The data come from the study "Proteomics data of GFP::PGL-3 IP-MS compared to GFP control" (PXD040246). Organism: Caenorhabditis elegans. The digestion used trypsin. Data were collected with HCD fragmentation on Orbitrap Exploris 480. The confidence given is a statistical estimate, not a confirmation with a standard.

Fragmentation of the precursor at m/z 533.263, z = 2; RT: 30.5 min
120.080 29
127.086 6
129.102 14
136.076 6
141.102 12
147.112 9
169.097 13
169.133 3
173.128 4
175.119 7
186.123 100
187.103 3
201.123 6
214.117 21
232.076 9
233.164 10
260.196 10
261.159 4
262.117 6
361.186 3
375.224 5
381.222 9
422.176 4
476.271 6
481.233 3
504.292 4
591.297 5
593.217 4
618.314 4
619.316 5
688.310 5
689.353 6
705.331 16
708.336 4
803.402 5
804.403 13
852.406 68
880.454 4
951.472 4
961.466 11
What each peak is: 120.080 (imm F), 129.102 (y(1)-H2O), 147.112 (y(1)), 186.123 (a(2)), 214.117 (b(2)), 260.196 (y(2)), 262.117 (FN internal), 361.186 (b(3)), 375.224 (y(3)), 476.271 (y(4)), 591.297 (y(5)), 688.310 (y(6)-NH3), 705.331 (y(6)), 852.406 (y(7)), 951.472 (y(8))
ID: NVFNDTDLK - 99%
Theoretical neutral mass: 1064.5138 Da; Matched intensity: 65%; Bond coverage: 8 of 8; Taxon: Caenorhabditis elegans; Measured neutral mass: 1064.511 Da; Residues whose order the peaks leave open: none